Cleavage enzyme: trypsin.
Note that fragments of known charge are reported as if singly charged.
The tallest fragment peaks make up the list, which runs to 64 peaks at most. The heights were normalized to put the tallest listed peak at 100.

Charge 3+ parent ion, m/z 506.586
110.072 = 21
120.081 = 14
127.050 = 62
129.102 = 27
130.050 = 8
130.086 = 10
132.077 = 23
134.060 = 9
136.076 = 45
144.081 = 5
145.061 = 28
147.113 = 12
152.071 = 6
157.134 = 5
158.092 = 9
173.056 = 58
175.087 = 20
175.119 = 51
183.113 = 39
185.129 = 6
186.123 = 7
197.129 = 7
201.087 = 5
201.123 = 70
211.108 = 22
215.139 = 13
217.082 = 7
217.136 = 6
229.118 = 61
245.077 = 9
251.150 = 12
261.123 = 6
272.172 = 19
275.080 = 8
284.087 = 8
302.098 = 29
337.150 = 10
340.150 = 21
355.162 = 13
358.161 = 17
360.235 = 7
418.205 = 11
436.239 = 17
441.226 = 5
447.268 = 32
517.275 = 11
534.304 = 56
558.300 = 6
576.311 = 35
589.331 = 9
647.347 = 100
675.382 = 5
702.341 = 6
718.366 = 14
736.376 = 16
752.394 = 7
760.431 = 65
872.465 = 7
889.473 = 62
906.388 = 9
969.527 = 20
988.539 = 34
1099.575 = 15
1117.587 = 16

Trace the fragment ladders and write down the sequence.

The precursor at m/z 506.586 with charge 3+ has a neutral mass of 1516.736 Da.

y series, read from the C-terminus, beginning at water plus a proton (19.018):
y1 175.119: +156.101 = R
y3 360.235: +185.116 = a gap that could be G + K
y4 447.268: +87.033 = S
y5 576.311: +129.043 = E
y6 647.347: +71.036 = A
y7 760.431: +113.084 = L/I
y8 889.473: +129.042 = E
y9 988.539: +99.066 = V
y10 1117.587: +129.048 = E
Gap from the last y ion to MH+: 400.16 = a stretch that the mass alone does not identify

b series, N-terminal residue first, counted from a proton (1.007):
b2 173.056: +172.049 = a gap that could be D + G
b3 302.098: +129.042 = E

Between the cleavages of b 302.098 and y 1117.587, by the precursor mass: 99.07 = V

So far the sequence reads [gap 172.049]EVEVELAES[gap 185.116]R, with masses in place of the unread parts. Any L could be I.

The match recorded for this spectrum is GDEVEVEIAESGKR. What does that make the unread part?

The gap of 172.049 is GD, calculated 172.048.
The gap of 185.116 is GK, calculated 185.116.
The whole peptide comes to 1516.737 Da, against 1516.736 measured.

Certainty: 0.99
Peak identities: y6 647.35; internal-EV-CO 201.12; y7 760.43; y8 889.47; internal-EV 229.12; b2 173.06; y1 175.12; y5 576.31; y9 988.54; y4 447.27; b3 302.10; a2 145.06; internal-EV-H2O 211.11; internal-EVE-H2O 340.15; internal-EVE 358.16; y8-H2O++ 436.24; y10 1117.59; y10-H2O 1099.58; y1-NH3 158.09; internal-DE 245.08; b3-H2O 284.09; y3 360.24; internal-GK 186.12; internal-ES 217.08; internal-IA 185.13; y5-H2O 558.30; internal-IA-CO 157.13; internal-AE 201.09